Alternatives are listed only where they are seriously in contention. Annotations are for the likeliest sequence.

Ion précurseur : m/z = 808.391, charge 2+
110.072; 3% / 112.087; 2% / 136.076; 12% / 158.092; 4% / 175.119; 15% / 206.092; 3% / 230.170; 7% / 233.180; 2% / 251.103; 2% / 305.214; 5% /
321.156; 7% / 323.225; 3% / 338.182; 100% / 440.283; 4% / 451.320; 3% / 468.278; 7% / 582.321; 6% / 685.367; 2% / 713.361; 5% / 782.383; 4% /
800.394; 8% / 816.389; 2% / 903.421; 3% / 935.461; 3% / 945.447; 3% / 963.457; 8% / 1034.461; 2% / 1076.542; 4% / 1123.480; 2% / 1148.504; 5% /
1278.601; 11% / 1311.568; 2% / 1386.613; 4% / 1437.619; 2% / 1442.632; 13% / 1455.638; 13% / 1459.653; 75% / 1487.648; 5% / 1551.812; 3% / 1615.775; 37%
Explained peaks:
imm. R-NH3 112.087
imm. Y 136.076
y1-NH3 158.092
y1 175.119
int(SY) 251.103
tag ion 305.214
y2-NH3 321.156
y2 338.182
a1 440.283
b1 468.278
b2 582.321
a3 685.367
b3 713.361
b4-H2O 782.383
b4 800.394
y6 816.389
y7 903.421
a5 935.461
b5-H2O 945.447
b5 963.457
y8 1034.461
b6 1076.542
y9 1148.504
b8 1278.601
p 1615.775
Possible peptides:
1) (tmtpro)-YNMSYISDYR (almost certain, 99%)
Bonds covered: 8 of 9 | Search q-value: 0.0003 | Protein match: Leukocyte elastase inhibitor (LOC103051813, A0A9F5IG69)

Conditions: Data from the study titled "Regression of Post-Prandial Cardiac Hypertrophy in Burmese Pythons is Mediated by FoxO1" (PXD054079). Source species: Python bivittatus. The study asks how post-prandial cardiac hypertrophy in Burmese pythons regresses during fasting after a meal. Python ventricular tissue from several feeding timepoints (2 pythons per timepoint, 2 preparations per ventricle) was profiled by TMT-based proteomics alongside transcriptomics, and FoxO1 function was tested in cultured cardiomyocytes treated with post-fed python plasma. Conditions of this sample: material: heart ventricle tissue; mixed: pooled feeding timepoints (TMT multiplex). Proteolysis was carried out with trypsin. Note that the instrument was Q Exactive HF-X. Fragments with a clear isotope pattern were recalculated as singly charged ions.